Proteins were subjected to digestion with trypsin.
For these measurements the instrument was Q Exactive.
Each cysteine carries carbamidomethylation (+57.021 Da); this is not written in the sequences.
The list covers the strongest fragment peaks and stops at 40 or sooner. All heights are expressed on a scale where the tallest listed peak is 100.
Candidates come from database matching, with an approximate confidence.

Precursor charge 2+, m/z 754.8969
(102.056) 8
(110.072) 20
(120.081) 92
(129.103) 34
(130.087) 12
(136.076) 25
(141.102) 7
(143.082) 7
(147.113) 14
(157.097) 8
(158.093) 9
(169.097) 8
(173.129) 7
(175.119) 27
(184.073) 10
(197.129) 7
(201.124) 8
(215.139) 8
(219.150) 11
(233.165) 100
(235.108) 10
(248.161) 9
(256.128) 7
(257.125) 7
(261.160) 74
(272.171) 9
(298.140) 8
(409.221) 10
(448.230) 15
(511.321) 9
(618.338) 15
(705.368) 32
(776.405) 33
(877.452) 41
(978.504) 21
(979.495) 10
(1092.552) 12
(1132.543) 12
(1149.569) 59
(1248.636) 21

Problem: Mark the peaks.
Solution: 233.17 a2, 120.08 imm F, 261.16 b2, 1149.57 y11, 877.45 y8, 129.10 VG-CO internal, 776.41 y7, 705.37 y6, 175.12 y1, 978.50 y9, 1248.64 y12, 448.23 y3, 618.34 y5, 1092.55 y10, 1132.54 y11-NH3, 158.09 y1-NH3, 157.10 VG internal, 201.12 LS internal, 173.13 LS-CO internal

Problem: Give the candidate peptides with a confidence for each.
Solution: LFVGNTTASGLSWR - confident